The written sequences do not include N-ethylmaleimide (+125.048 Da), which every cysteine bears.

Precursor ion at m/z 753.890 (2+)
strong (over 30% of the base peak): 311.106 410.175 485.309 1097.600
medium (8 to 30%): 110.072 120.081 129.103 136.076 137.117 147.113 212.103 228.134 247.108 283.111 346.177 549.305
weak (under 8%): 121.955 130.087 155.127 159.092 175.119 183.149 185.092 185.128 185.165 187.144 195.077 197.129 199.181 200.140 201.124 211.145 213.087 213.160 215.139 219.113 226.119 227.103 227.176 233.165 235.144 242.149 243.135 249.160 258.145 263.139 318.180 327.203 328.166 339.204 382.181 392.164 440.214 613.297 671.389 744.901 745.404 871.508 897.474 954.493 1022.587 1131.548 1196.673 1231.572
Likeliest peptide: M(ox)YVPESLWPQIK
How sure: 0.99
Modified residues: oxidation on M1
Elemental formula: C71H107N15O19S
Protein match: Multifunctional fusion protein (P5CDh1, Q8T3P0)
Protein positions: 365-376
Organism: Drosophila melanogaster
Precursor neutral mass: 1505.765 Da
Peak labels:
m/z 129.103: y1-H2O
m/z 130.087: y1-NH3
m/z 136.076: immonium Y
m/z 147.113: y1
m/z 159.092: immonium W
m/z 197.129: int(VP)
m/z 201.124: int(SL)
m/z 226.119: int(PQ)
m/z 227.103: int(PE)
m/z 235.144: int(YV-CO)
m/z 242.149: int(QI)
m/z 247.108: b2-CH4SO
m/z 263.139: int(YV)
m/z 283.111: a2
m/z 311.106: b2
m/z 339.204: int(PQI)
m/z 346.177: b3-CH4SO
m/z 382.181: a3
m/z 392.164: b3-H2O
m/z 410.175: b3
m/z 485.309: y4
m/z 549.305: y9^2
m/z 613.297: int(PESLW)
m/z 671.389: y5
m/z 871.508: y7
m/z 1097.600: y9
m/z 1196.673: y10

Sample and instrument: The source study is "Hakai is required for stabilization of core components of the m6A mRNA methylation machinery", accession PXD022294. Sample: Drosophila melanogaster. The sample: strain: S2R+; material: cells; silac mix: Hakai knockdown (heavy) vs lacZ control knockdown (light), forward. Proteins were digested with trypsin. Fragmentation was carried out by HCD, with Q Exactive Plus as the instrument.